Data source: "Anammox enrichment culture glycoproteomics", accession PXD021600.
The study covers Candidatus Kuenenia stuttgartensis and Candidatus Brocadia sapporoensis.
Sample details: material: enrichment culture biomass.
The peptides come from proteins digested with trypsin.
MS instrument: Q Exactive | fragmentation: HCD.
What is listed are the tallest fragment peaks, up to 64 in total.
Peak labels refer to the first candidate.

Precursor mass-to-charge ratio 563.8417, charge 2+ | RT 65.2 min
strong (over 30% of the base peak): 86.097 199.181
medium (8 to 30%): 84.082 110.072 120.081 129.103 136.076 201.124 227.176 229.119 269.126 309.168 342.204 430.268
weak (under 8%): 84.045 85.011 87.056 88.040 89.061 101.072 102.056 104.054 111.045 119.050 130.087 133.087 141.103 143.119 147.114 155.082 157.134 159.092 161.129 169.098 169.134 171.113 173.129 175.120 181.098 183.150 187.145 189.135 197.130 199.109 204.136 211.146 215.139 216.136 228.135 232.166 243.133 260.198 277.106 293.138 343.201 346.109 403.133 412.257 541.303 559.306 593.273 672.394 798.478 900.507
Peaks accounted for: nothing assigned
Hits: unidentified